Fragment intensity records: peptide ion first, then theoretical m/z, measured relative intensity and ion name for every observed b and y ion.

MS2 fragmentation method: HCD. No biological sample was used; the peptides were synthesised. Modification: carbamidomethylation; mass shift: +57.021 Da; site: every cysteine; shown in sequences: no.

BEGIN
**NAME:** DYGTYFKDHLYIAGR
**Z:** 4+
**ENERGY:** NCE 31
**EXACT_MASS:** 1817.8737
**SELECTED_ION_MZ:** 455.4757
579.325|100 y5
416.262|75 y4
303.178|71 y3
610.333|52 y10++
514.268|44 y13+++
175.119|41 y1
691.864|35 y11++
536.799|24 y9++
232.140|16 y2
461.579|15 y11+++
415.238|13 y7++
472.751|12 y8++
495.261|11 y12+++
944.495|10 y8
279.098|9 b2
829.468|8 y7
568.623|6 y14+++
770.899|5 y13++
346.708|3 y6++
END

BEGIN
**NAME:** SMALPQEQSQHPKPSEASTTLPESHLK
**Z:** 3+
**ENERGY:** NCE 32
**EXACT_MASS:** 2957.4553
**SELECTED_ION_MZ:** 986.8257
290.117|100 b3
1278.638|68 y23++
219.080|59 b2
710.383|36 y6
1496.759|14 y14
1721.907|9 y16
484.288|9 y4
1037.532|8 y19++
861.457|8 y16++
748.883|7 y14++
403.201|6 b4
1183.632|6 y11
1166.082|6 y21++
823.467|6 y7
1846.875|4 b17
923.941|4 b17++
397.256|4 y3
1230.112|4 y22++
929.987|4 y17++
1112.595|4 y10
1237.563|3 b11
1335.180|3 y24++
147.113|3 y1
700.357|3 y13++
1101.561|3 y20++
1100.504|2 b10
END

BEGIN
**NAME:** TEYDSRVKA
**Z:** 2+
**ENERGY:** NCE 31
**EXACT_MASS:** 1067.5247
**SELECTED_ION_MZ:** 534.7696
838.442|100 y7
231.098|44 b2
560.352|41 y5
675.378|32 y6
419.725|19 y7++
967.484|8 y8
484.246|5 y8++
218.150|5 y2
752.321|4 b6
851.389|3 b7
473.319|2 y4
END

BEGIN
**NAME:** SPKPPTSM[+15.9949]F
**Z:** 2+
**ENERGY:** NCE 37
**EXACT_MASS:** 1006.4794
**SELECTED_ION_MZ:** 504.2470
166.086|100 y1
185.092|86 b2
313.187|79 b3
695.307|55 y6
313.122|50 y2
695.372|48 b7
608.340|40 b6
410.240|37 b4
823.402|25 y7
842.408|16 b8
598.254|15 y5
400.154|11 y3
254.150|10 b5++
304.674|8 b6++
348.190|6 b7++
460.731|5 y8++
507.293|4 b5
920.455|3 y8
END

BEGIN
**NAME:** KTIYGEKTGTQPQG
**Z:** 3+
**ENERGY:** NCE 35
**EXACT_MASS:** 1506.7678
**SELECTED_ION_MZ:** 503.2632
301.151|100 y3
604.320|77 b11++
506.297|38 b4
343.234|35 b3
692.361|35 b6
540.290|32 b10++
204.098|19 y2
230.150|18 b2
652.846|17 b12++
563.319|8 b5
489.766|6 b9++
820.456|6 b7
1079.573|5 b10
530.257|3 y5
716.875|2 b13++
921.504|2 b8
END

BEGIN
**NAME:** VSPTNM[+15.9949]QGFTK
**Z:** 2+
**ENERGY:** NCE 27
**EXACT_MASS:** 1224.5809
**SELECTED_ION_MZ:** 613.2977
520.247|100 y9++
563.763|12 y10++
1039.488|8 y9
187.108|5 b2
841.387|3 y7
942.435|3 y8
248.160|2 y2
452.250|1 y4
147.113|1 y1
471.721|1 y8++
727.344|1 y6
580.309|1 y5
1126.520|1 y10
395.229|1 y3
385.208|1 b4
421.197|1 y7++
978.435|1 b9
774.345|1 b7
646.286|1 b6
499.251|1 b5
1079.483|1 b10
831.367|1 b8
284.160|1 b3
END

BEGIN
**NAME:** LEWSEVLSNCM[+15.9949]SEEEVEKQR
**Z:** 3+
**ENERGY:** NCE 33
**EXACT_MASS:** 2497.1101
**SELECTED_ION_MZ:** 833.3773
243.134|100 b2
821.346|92 y13++
877.888|70 y14++
175.119|65 y1
1133.543|55 y9
560.315|54 y4
1035.459|46 y17++
659.383|42 y5
431.272|40 y3
788.426|39 y6
927.422|38 y15++
917.469|35 y7
1128.499|34 y18++
303.178|33 y2
991.943|31 y16++
1046.511|26 y8
720.808|25 y11++
777.830|25 y12++
429.213|14 b3
1280.579|9 y10
216.140|9 y3++
567.275|9 y9++
516.245|9 b4
645.288|8 b5
END

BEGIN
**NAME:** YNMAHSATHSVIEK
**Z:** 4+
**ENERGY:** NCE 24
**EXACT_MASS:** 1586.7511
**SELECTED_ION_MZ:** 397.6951
475.570|100 y13+++
437.556|59 y12+++
590.309|59 y11++
554.791|51 y10++
575.340|37 y5
486.261|36 y9++
147.113|33 y1
370.196|30 y10+++
393.875|29 y11+++
389.239|25 y3
278.114|18 b2
971.516|15 y9
276.155|15 y2
356.703|13 y6++
488.308|11 y4
407.227|11 y7++
655.830|10 y12++
712.399|6 y6
550.733|6 b10++
884.484|5 y8
442.745|5 y8++
338.480|4 b9+++
600.267|4 b11++
367.491|3 b10+++
409.154|3 b3
309.129|3 b5++
813.446|3 y7
507.217|3 b9++
288.174|2 y5++
876.367|1 b8
END